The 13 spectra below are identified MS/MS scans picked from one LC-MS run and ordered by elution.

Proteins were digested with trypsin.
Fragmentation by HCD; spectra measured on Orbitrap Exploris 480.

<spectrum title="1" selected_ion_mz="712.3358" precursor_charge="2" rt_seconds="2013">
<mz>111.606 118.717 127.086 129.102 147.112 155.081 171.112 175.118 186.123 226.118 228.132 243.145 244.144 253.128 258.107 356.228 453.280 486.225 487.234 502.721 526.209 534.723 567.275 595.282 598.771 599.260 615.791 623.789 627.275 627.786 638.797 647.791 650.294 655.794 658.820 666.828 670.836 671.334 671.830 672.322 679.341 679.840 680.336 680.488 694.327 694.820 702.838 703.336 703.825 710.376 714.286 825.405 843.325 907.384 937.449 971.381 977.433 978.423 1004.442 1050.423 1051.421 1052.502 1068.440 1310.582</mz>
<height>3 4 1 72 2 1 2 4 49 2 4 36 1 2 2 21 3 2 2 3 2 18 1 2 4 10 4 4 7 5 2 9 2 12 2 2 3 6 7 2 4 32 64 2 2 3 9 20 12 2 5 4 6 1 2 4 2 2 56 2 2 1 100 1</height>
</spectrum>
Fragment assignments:
175.118: y_1
599.260: y_4
714.286: y_5
843.325: y_6
971.381: y_7
1068.440: y_8
534.723: y_8++
598.771: y_9++
627.275: y_10++
1310.582: y_11
655.794: y_11++
171.112: b_2
228.132: b_3
356.228: b_4
453.280: b_5
710.376: b_7
825.405: b_8
907.384: y_7-CH4SO
1004.442: y_8-CH4SO
1050.423: y_8-H2O
1051.421: y_8-NH3
502.721: y_8-CH4SO++
526.209: y_8-NH3++
595.282: y_10-CH4SO++
623.789: y_11-CH4SO++
680.336: p-CH4SO++
703.336: p-H2O++
703.825: p-NH3++
243.145: int. GGK
Rank 1: IGGKPQEDNM[Oxidation]YR
Confidence: very high, 99%
Calculated monoisotopic mass: 1422.6562 Da | Precursor error: +0.6 ppm | Cleavages seen: 9 of 11 | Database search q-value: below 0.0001 | Measured neutral mass: 1422.657 Da

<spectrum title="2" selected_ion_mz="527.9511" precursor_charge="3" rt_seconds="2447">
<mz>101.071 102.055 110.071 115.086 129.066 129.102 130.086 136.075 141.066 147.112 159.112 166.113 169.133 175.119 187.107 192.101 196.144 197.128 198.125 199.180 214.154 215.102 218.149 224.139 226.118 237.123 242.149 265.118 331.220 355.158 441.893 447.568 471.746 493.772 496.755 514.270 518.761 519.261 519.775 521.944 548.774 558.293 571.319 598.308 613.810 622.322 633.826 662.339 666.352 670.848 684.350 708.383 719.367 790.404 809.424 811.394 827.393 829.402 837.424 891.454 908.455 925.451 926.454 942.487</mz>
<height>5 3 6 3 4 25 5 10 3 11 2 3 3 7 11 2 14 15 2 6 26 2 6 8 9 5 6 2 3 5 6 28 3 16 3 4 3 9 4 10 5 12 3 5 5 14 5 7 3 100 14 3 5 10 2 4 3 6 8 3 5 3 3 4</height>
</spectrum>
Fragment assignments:
175.119: y_1
331.220: y_2
166.113: y_2++
493.772: y_8++
558.293: y_9++
622.322: y_10++
670.848: y_11++
447.568: y_11+++
242.149: b_2
613.810: y_10-NH3++
662.339: y_11-NH3++
224.139: b_2-H2O
101.071: a_1
214.154: a_2
521.944: p-H2O+++
169.133: int. PV-CO
197.128: int. PV
198.125: int. PQ-CO
226.118: int. PQ
355.158: int. PQE
102.055: E immonium
Rank 1: QLPQEPVQTTERR
Confidence: very high, 99%
Calculated monoisotopic mass: 1580.8271 Da | Precursor error: +2.8 ppm | Cleavages seen: 6 of 12 | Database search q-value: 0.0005 | Measured neutral mass: 1580.831 Da

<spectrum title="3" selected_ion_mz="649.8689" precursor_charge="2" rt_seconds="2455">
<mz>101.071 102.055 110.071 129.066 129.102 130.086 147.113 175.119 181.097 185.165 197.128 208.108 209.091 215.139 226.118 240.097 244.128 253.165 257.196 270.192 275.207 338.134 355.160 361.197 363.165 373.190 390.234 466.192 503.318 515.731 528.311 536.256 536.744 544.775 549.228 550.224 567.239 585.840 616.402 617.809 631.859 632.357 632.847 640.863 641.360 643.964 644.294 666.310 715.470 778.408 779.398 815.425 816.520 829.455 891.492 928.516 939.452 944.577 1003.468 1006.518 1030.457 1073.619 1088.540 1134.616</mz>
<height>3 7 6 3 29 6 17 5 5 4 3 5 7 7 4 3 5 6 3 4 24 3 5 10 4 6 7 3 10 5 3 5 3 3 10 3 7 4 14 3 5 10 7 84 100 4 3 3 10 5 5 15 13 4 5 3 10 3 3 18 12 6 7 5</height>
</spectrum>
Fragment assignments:
147.113: y_1
275.207: y_2
390.234: y_3
503.318: y_4
616.402: y_5
715.470: y_6
816.520: y_7
944.577: y_8
1073.619: y_9
585.840: y_10++
226.118: b_2
355.160: b_3
129.102: y_1-H2O
130.086: y_1-NH3
257.196: y_2-H2O
528.311: y_9-H2O++
208.108: b_2-H2O
209.091: b_2-NH3
338.134: b_3-NH3
466.192: b_4-NH3
567.239: b_5-NH3
666.310: b_6-NH3
778.408: b_7-H2O
779.398: b_7-NH3
891.492: b_8-H2O
1006.518: b_9-H2O
1134.616: b_10-H2O
101.071: a_1
640.863: p-H2O++
641.360: p-NH3++
244.128: int. DK
102.055: E immonium
Rank 1: QPEQTVILDKK
Confidence: very high, 99%
Calculated monoisotopic mass: 1297.7242 Da | Precursor error: -0.7 ppm | Cleavages seen: 10 of 10 | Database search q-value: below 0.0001 | Measured neutral mass: 1297.723 Da

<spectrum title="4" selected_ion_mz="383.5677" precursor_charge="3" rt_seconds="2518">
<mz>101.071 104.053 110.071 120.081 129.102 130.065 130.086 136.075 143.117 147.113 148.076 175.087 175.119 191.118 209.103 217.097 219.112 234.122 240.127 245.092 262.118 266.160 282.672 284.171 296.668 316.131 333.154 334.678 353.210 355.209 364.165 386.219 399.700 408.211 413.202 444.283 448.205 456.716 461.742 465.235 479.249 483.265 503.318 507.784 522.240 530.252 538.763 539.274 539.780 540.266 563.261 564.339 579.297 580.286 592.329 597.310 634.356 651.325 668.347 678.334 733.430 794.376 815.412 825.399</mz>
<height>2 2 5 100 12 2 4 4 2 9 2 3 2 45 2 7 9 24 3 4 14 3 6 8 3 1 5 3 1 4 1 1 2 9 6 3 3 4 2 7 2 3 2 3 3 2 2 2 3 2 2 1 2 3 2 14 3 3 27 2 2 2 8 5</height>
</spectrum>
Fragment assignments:
147.113: y_1
444.283: y_4
479.249: b_4
240.127: b_4++
592.329: b_5
296.668: b_5++
353.210: b_6++
129.102: y_1-H2O
130.086: y_1-NH3
564.339: a_5
110.071: H immonium
Rank 1: ARHNILPLSK
Confidence: high, 90%
Calculated monoisotopic mass: 1147.6826 Da | Precursor error: -1.1 ppm | Cleavages seen: 4 of 9 | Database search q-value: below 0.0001 | Measured neutral mass: 1147.681 Da
Another precursor seems to contribute: AFNFANQAHK [z=3] - b_2 219.112, y_2 284.171, b_3 333.154, y_3 355.209, y_4 483.265, y_5 597.310, y_6 668.347, y_7 815.412

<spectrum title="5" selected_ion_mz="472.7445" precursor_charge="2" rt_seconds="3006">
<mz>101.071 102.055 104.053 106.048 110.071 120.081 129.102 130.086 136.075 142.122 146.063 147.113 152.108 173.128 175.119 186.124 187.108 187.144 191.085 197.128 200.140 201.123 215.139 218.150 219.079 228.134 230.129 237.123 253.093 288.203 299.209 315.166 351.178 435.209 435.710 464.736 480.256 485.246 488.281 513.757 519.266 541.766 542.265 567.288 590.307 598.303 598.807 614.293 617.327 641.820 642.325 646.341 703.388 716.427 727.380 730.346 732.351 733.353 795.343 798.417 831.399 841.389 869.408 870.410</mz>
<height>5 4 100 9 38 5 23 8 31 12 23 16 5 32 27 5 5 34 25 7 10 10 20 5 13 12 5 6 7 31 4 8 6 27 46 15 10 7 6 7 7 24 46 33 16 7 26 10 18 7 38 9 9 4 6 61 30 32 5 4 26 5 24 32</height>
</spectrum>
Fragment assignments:
175.119: y_1
480.256: y_4
567.288: y_5
730.346: y_6
831.399: y_7
215.139: b_2
197.128: b_2-H2O
187.144: a_2
120.081: F immonium
136.075: Y immonium
Rank 1: LTYSTGFR
Confidence: very high, 99%
Calculated monoisotopic mass: 943.4763 Da | Precursor error: -2.0 ppm | Cleavages seen: 5 of 7 | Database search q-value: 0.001 | Measured neutral mass: 943.474 Da
Another precursor seems to contribute: MSLGGVHDEAEIR [z=3] - b_2 219.079, y_2 288.203, y_4 488.281, y_5 617.327, y_6 732.351, y_7 869.408

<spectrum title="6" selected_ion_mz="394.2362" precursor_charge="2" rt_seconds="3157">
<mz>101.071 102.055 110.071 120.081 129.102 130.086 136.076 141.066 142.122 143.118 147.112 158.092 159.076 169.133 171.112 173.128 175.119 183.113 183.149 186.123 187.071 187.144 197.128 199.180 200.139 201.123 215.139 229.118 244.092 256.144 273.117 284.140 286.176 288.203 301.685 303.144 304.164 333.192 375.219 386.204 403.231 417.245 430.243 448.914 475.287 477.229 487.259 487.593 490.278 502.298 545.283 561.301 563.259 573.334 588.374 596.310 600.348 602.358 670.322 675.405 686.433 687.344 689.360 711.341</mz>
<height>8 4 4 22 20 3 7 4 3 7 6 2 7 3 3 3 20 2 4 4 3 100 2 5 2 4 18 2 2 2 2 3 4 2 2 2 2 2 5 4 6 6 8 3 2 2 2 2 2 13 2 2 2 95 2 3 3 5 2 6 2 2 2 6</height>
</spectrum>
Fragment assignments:
175.119: y_1
403.231: y_3
502.298: y_4
573.334: y_5
215.139: b_2
286.176: b_3
158.092: y_1-NH3
273.117: y_2-NH3
386.204: y_3-NH3
197.128: b_2-H2O
187.144: a_2
143.118: int. AV-CO
171.112: int. AV
201.123: int. LD-CO
229.118: int. LD
Rank 1: TIAVLDR
Confidence: high, 95%
Calculated monoisotopic mass: 786.4600 Da | Precursor error: -2.7 ppm | Cleavages seen: 4 of 6 | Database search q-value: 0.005 | Measured neutral mass: 786.458 Da

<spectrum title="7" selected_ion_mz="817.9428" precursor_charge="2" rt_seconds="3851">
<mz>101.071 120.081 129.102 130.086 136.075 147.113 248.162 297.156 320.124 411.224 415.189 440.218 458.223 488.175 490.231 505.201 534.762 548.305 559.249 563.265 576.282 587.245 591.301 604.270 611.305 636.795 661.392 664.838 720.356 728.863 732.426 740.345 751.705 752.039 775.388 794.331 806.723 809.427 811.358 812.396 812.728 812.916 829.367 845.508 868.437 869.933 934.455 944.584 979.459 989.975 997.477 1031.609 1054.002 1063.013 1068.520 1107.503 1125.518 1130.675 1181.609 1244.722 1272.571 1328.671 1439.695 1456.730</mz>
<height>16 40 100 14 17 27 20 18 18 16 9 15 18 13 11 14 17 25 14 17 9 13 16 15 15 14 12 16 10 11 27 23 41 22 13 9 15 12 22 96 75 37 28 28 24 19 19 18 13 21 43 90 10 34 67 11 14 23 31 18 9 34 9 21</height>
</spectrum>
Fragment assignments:
147.113: y_1
548.305: y_5
661.392: y_6
732.426: y_7
845.508: y_8
944.584: y_9
1031.609: y_10
1130.675: y_11
1244.722: y_12
320.124: b_3
505.201: b_5
604.270: b_6
129.102: y_1-H2O
130.086: y_1-NH3
488.175: b_5-NH3
587.245: b_6-NH3
809.427: p-NH3++
120.081: F immonium
Rank 1: FGDANVSVIAIGTDKK
Confidence: very high, 99%
Calculated monoisotopic mass: 1633.8675 Da | Precursor error: +2.1 ppm | Cleavages seen: 10 of 15 | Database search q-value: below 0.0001 | Measured neutral mass: 1633.871 Da
Another precursor seems to contribute: EAKEQENPAQFLAEKEAEYTK [z=3] - y_2 248.162, y_3 411.224, b_4 458.223, y_5 611.305, y_6 740.345, b_7 829.367, y_7 868.437, y_8 997.477, y_9 1068.520, b_10 1125.518, y_10 1181.609, y_11 1328.671, y_12 1456.730

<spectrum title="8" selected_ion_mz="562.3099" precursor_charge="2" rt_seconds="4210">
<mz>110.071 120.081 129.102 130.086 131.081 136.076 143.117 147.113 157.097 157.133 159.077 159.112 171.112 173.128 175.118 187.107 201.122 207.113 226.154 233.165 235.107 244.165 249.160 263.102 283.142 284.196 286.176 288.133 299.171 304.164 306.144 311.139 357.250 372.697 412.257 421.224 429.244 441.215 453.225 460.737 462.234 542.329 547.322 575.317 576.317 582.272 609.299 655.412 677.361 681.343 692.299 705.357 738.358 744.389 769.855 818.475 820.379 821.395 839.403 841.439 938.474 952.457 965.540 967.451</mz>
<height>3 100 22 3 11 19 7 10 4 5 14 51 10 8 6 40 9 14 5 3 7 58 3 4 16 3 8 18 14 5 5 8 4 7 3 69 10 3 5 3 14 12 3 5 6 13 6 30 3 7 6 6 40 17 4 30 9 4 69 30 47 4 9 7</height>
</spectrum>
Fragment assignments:
147.113: y_1
244.165: y_2
357.250: y_3
542.329: y_5
655.412: y_6
818.475: y_7
965.540: y_8
159.077: b_2
306.144: b_3
129.102: y_1-H2O
130.086: y_1-NH3
226.154: y_2-H2O
288.133: b_3-H2O
131.081: a_2
299.171: int. INA
412.257: int. INAI
462.234: int. YINA
120.081: F immonium
136.076: Y immonium
Rank 1: ASFYINAIPK
Confidence: very high, 99%
Calculated monoisotopic mass: 1122.6073 Da | Precursor error: -1.9 ppm | Cleavages seen: 7 of 9 | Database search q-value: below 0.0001 | Measured neutral mass: 1122.605 Da
Another precursor seems to contribute: SVVTGVEMFR [z=2] - y_1 175.118, b_2 187.107, b_3 286.176, y_3 453.225, y_4 582.272, y_6 738.358, y_7 839.403, y_8 938.474

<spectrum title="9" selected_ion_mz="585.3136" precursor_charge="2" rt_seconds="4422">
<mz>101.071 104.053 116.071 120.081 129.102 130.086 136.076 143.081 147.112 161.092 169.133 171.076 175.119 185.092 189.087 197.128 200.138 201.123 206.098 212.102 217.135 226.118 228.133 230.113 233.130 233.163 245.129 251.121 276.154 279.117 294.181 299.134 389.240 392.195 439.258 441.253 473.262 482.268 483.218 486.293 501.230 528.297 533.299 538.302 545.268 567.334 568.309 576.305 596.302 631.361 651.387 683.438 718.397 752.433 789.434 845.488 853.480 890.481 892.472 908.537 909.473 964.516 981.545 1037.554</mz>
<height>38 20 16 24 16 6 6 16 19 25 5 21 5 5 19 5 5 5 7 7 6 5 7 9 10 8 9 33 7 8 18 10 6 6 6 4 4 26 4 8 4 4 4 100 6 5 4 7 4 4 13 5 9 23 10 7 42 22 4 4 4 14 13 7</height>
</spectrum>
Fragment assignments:
147.112: y_1
294.181: y_2
441.253: y_3
538.302: y_4
651.387: y_5
752.433: y_6
853.480: y_7
981.545: y_8
189.087: b_2
129.102: y_1-H2O
130.086: y_1-NH3
964.516: y_8-NH3
482.268: y_8-H2O++
171.076: b_2-H2O
299.134: b_3-H2O
501.230: b_5-H2O
161.092: a_2
576.305: p-H2O++
212.102: int. TQ-H2O
217.135: int. PF-CO
230.113: int. TQ
245.129: int. PF
392.195: int. PFF
101.071: Q immonium
120.081: F immonium
Rank 1: STQTTIPFFK
Confidence: very high, 99%
Calculated monoisotopic mass: 1168.6128 Da | Precursor error: -0.2 ppm | Cleavages seen: 8 of 9 | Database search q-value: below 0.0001 | Measured neutral mass: 1168.613 Da
Another precursor seems to contribute: MFTASELLEK [z=2] - y_2 276.154, b_2 279.117, y_3 389.240, y_5 631.361, y_6 718.397, y_7 789.434, y_8 890.481, y_9 1037.554

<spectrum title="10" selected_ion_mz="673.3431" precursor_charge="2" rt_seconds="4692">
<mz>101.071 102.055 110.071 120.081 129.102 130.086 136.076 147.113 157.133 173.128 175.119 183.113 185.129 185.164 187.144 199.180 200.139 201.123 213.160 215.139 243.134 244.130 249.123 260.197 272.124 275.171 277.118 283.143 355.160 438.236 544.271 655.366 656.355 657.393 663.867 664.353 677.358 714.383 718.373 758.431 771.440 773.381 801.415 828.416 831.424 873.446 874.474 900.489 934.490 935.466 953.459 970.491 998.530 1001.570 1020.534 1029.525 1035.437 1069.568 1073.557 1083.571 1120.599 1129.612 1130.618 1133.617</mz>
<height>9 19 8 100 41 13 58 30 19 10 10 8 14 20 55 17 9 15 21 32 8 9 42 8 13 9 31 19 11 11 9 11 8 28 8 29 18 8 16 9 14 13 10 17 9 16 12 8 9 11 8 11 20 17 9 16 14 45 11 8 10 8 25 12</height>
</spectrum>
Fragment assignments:
147.113: y_1
275.171: y_3
438.236: y_4
714.383: y_6
998.530: y_9
1069.568: y_10
277.118: b_2
129.102: y_1-H2O
130.086: y_1-NH3
200.139: y_2-H2O
201.123: y_2-NH3
249.123: a_2
102.055: E immonium
120.081: F immonium
136.076: Y immonium
Rank 1: FEAGLNYLYGAK
Confidence: very high, 99%
Calculated monoisotopic mass: 1344.6714 Da | Precursor error: +0.2 ppm | Cleavages seen: 6 of 11 | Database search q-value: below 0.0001 | Measured neutral mass: 1344.672 Da

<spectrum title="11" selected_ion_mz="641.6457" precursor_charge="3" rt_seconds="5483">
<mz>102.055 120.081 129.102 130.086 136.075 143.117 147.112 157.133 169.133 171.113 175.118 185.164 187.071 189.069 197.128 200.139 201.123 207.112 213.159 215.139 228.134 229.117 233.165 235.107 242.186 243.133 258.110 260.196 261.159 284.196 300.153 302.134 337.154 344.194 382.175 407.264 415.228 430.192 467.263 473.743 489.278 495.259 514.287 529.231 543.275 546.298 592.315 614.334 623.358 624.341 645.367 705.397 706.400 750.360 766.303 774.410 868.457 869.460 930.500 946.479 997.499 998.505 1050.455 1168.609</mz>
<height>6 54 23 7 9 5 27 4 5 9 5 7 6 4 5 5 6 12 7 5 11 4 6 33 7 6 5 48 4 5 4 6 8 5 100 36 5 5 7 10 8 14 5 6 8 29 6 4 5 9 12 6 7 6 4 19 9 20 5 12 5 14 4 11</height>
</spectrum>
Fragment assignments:
175.118: y_1
489.278: y_5
546.298: y_6
645.367: y_7
774.410: y_8
930.500: y_10
187.071: b_2
258.110: b_3
766.303: b_7
1050.455: b_10
415.228: y_4-NH3
102.055: E immonium
136.075: Y immonium
Rank 1: ADAYDMVINGVEVGGGSIR
Confidence: high, 90%
Calculated monoisotopic mass: 1921.9204 Da | Precursor error: -2.7 ppm | Cleavages seen: 10 of 18 | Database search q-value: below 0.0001 | Measured neutral mass: 1921.915 Da
Another precursor seems to contribute: LGLEYLTNVMK [z=2] - y_1 147.112, b_2 171.113, b_3 284.196, y_5 592.315, y_6 705.397, y_7 868.457, y_8 997.499

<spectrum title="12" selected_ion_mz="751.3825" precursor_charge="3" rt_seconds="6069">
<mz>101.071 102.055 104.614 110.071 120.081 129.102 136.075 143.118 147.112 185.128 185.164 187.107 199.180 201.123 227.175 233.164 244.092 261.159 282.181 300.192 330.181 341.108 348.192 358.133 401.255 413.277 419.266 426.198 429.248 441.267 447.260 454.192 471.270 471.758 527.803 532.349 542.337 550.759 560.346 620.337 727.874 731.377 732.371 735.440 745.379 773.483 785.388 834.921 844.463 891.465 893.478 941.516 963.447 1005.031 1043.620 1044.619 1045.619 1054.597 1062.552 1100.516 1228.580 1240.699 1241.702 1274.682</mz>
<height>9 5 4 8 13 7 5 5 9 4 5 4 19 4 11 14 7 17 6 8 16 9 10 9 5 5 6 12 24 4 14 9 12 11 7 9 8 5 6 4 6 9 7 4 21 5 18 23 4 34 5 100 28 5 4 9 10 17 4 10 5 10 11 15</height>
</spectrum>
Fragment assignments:
963.447: y_8
1100.516: y_9
550.759: y_9++
1228.580: y_10
727.874: y_12++
785.388: y_13++
834.921: y_14++
891.465: y_15++
1005.031: y_17++
1062.552: y_18++
244.092: b_2
358.133: b_3
341.108: b_3-NH3
454.192: b_4-NH3
893.478: b_8-H2O
101.071: a_1
745.379: p-H2O+++
441.267: int. ILVD
102.055: E immonium
110.071: H immonium
Rank 1: QDNILVDLIQHPESTLC[Carbamidomethyl]TR
Confidence: very high, 99%
Calculated monoisotopic mass: 2251.1267 Da | Precursor error: -0.4 ppm | Cleavages seen: 10 of 18 | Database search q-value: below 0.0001 | Measured neutral mass: 2251.126 Da
Another precursor seems to contribute: FLSVLPLGGNNITR [z=2] - b_2 261.159, b_3 348.192, b_4 447.260, b_5 560.346, y_7 731.377, y_8 844.463, y_9 941.516, y_10 1054.597, y_12 1240.699

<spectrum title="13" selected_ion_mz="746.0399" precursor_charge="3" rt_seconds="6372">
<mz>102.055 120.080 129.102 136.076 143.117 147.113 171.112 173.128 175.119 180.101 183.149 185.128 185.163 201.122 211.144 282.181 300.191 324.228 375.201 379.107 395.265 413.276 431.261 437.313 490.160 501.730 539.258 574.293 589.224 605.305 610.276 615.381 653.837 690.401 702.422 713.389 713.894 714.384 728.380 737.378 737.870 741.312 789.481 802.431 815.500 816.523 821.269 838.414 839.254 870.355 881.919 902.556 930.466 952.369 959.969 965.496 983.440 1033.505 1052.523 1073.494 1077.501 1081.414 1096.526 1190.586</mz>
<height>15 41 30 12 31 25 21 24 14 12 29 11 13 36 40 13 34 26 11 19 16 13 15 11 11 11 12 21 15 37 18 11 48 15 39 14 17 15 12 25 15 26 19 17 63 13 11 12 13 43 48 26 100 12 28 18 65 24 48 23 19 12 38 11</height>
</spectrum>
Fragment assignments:
147.113: y_1
574.293: y_6
737.378: y_14++
838.414: y_16++
881.919: y_17++
959.969: y_19++
1033.505: y_20++
171.112: b_2
375.201: b_4
129.102: y_1-H2O
728.380: y_14-H2O++
143.117: a_2
102.055: E immonium
120.080: F immonium
Rank 1: GIFGVSSDMRELEAAVAAGNNK
Confidence: high, 90%
Calculated monoisotopic mass: 2235.0954 Da | Precursor error: +1.1 ppm | Cleavages seen: 8 of 21 | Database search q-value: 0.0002 | Measured neutral mass: 2235.098 Da
Another precursor seems to contribute: SIVLM[Oxidation]PIDPDAFR [z=2] - y_1 175.119, b_2 201.122, b_3 300.191, b_4 413.276, y_5 605.305, y_8 930.466, y_9 1077.501, y_10 1190.586